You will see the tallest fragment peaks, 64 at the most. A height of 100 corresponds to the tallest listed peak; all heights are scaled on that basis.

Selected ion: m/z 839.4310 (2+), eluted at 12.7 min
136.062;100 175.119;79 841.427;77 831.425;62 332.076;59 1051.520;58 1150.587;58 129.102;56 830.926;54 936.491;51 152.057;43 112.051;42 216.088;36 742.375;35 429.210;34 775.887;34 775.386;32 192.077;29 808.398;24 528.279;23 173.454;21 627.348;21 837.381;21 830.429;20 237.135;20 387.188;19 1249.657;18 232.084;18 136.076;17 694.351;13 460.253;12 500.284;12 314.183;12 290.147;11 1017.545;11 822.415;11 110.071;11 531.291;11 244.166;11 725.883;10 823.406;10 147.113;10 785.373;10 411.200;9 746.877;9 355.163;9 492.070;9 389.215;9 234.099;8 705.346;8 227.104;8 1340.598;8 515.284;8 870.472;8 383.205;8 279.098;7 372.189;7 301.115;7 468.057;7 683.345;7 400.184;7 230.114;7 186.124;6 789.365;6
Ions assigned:
ion	m/z
y1	175.119
y2	290.147
y3	389.215
y4	460.253
y5	531.291
y6	694.351
y7	808.398
y8	936.491
y9	1051.520
y10	1150.587
y11	1249.657
y13^2	746.877
y14^2	775.386
b2	186.124
b3	314.183
b4	429.210
b5	528.279
b6	627.348
b7	742.375
b8	870.472
y3-NH3	372.189
b4-H2O	411.200
a5	500.284
precursor-H2O^2	830.429
precursor-NH3^2	830.926
int. GQD	301.115
int. GQDV	400.184
Y immonium	136.076
y14^2 M+1	775.887
precursor-NH3^2 M+1	831.425
Suggested sequence: KGQDVVDKNYAAVDR
Match probability: 0.99
PTMs: none; Formula: C71H116N22O25; Mass error: -0.4 ppm; Share of listed intensity explained: 51%; Cleavages seen: 14 of 14; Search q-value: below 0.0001

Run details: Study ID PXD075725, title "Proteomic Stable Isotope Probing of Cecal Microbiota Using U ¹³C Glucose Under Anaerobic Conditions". Digestion protease: trypsin. Instrument: Orbitrap Fusion Lumos, HCD.